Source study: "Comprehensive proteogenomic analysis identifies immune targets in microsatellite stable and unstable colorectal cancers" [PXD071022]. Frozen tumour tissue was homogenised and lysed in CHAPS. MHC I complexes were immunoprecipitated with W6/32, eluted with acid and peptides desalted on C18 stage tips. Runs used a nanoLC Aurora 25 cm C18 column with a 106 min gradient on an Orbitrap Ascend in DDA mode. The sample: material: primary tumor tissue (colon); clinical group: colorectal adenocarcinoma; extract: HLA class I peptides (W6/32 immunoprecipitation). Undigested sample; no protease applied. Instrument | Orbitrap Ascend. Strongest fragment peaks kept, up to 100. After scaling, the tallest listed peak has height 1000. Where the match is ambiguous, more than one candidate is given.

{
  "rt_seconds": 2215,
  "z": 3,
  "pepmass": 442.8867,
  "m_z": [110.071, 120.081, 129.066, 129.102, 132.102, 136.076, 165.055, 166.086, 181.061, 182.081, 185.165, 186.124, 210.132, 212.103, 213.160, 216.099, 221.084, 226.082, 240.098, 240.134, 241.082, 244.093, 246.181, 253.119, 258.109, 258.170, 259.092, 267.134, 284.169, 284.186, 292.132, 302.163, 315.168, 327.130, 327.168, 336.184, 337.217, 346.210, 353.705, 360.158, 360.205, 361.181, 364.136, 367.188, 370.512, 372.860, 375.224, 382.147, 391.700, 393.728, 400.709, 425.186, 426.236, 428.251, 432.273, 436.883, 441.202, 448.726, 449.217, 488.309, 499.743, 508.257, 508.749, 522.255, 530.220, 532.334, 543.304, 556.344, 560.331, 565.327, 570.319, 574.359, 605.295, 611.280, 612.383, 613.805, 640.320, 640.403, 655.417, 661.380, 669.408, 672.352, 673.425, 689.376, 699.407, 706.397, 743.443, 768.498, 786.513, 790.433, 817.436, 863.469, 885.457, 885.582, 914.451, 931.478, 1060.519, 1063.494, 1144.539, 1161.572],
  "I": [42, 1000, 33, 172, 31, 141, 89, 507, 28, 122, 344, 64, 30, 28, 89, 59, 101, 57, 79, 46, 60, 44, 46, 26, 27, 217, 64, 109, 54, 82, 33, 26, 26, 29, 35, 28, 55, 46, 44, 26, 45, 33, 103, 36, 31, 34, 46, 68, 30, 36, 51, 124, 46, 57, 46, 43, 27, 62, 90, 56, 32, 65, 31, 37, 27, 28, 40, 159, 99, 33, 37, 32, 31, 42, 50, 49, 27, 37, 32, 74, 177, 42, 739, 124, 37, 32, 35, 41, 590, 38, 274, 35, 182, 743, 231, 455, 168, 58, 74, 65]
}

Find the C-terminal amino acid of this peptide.
Phenylalanine [F].

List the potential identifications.
RKFQEQNETF - 99%

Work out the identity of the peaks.
y1+ 166.086, y2+ 267.134, b3+ 432.273, b4+ 560.331, b5+ 689.376, b6+ 817.436, b7+ 931.478, b8+ 1060.519, b9+ 1161.572, b4-NH3+ 543.304, b5-NH3+ 672.352, b5-H2O++ 336.184, b6-NH3++ 400.709, b7-NH3+ 914.451, b8-NH3++ 522.255, b9-NH3+ 1144.539, a4+ 532.334, a5+ 661.380, parent-H2O+++ 436.883, imm(F) 120.081

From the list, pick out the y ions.
y1 and y2.

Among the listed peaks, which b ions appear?
b3, b4, b5, b6, b7, b8 and b9.

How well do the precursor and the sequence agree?
Against the calculated m/z of 442.8861, the error is +1.4 ppm.

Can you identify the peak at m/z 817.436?
What appears at m/z 817.436 is b6+, namely the first 6 residues (RKFQEQ), charge 1+.